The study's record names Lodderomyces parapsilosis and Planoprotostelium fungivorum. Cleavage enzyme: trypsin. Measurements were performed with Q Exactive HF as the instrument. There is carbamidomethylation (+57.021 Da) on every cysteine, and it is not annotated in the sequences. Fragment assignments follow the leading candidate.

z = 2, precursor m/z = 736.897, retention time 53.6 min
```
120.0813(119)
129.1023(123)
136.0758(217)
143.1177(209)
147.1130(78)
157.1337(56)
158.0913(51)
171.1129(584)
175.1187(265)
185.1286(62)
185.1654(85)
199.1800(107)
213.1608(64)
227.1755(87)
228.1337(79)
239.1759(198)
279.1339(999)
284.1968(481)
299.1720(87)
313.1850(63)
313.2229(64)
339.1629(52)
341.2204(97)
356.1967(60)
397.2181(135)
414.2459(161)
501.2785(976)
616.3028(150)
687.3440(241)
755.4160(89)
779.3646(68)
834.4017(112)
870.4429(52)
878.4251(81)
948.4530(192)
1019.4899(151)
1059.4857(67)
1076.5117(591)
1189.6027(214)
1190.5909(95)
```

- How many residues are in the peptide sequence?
  It has 15 residues.

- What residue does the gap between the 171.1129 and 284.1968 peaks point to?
  Observed difference: 113.0839. Matching residue: leucine or isoleucine (L/I). Residue mass: 113.0841.

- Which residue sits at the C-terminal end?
  It is arginine (R).

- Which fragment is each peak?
  y1 (175.12); y4 (414.25); y5 (501.28); y6 (616.30); y7 (687.34); y9 (948.45); y10 (1019.49); y11 (1076.51); y12 (1189.60); b2 (171.11); b3 (284.20); y1-NH3 (158.09); y4-NH3 (397.22); y11-NH3 (1059.49); a2 (143.12); internal AI-CO (157.13); internal AI (185.13); internal IL-CO (199.18); internal IL (227.18); imm(F) (120.08)

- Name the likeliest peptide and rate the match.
  VAILGANFADSPAAR
Assignment confidence: very high, 99%